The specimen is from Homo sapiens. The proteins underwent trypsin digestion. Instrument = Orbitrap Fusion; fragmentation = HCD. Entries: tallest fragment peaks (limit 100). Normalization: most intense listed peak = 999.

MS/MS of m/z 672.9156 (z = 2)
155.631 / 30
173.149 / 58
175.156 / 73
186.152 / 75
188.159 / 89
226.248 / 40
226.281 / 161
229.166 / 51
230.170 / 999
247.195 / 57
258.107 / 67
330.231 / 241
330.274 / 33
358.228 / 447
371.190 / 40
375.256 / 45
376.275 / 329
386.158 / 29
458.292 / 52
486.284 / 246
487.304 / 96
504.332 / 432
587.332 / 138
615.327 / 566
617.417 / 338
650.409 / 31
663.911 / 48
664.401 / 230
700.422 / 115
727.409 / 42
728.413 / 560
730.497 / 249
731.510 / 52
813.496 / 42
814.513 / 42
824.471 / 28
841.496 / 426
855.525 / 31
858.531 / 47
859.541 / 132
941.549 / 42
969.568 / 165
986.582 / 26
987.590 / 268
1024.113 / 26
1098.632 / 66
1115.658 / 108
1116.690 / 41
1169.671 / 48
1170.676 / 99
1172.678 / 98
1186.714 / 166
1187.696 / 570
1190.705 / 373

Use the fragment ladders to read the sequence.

At charge 2+, a precursor m/z of 672.9156 gives a neutral mass of 1343.817 Da.

y series, C-terminal end first, starting from the mass of water plus a proton (19.018):
y1 376.275: +357.257 = K(+229.16)
y2 504.332: +128.057 = Q
y3 617.417: +113.085 = L/I
y4 730.497: +113.080 = L/I
y5 859.541: +129.044 = E
y6 987.590: +128.049 = Q
Last y ion to MH+: 357.23 = Q with the terminal +229.16

b ions in order from the N-terminus, measured from a proton (1.007):
b1 358.228: +357.221 = Q with the terminal +229.16
b2 486.284: +128.056 = Q
b3 615.327: +129.043 = E
b4 728.413: +113.086 = L/I
b5 841.496: +113.083 = L/I
Step from the last b ion to MH+ less water: 485.32 = maybe K(+229.16) + Q; order not shown

This spectrum was matched to (+229.16)-QQELIQK(+229.16), which has a computed mass of 1343.818 Da. Caveat: nothing in these steps tells L from I.

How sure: 99%
Annotated peaks: 376.28 is y1, 504.33 is y2, 617.42 is y3, 730.50 is y4, 859.54 is y5, 987.59 is y6, 358.23 is b1, 486.28 is b2, 615.33 is b3, 728.41 is b4, 841.50 is b5, 487.30 is y2-17, 824.47 is b5-17, 330.23 is a1, 458.29 is a2, 587.33 is a3, 813.50 is a5, 663.91 is precursor-18(2+), 664.40 is precursor-17(2+), 258.11 is QE internal, 371.19 is QEL internal, 230.17 is tag ion